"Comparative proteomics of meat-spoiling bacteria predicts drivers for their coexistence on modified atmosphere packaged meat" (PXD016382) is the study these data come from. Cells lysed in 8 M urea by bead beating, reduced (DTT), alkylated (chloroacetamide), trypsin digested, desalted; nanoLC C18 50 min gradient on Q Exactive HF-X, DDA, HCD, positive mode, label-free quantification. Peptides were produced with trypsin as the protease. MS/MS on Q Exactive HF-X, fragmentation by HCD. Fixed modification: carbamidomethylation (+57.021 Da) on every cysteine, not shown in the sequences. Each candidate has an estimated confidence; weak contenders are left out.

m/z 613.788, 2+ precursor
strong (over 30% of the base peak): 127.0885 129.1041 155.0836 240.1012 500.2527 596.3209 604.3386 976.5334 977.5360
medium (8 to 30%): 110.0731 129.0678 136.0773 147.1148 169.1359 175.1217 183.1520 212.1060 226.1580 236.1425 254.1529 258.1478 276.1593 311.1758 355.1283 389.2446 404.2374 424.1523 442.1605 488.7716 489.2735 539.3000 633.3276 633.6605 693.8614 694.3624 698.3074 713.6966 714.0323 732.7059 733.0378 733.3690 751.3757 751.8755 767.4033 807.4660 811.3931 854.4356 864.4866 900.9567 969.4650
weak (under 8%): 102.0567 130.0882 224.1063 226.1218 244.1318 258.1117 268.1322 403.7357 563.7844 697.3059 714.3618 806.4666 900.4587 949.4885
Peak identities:
147.11	y1 +K
276.16	y2 +E
389.24	y3 +I
604.34	y5 +SQ
767.40	y6 +Y
854.44	y7 +S
969.47	y8 +D
258.11	b2 +EQ
129.10	y1-H2O
130.09	y1-NH3
258.15	y2-H2O
240.10	b2-H2O
355.13	b3-H2O
442.16	b4-H2O
102.06	a1
136.08	Y immonium
Suggested sequence: EQDSYSQIEK 0.99
Theoretical neutral mass: 1225.5463 Da; Backbone bonds with an ion: 7 of 9; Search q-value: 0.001; Species: Carnobacterium maltaromaticum; Residues the ladder does not order: E1-Q2, S6-Q7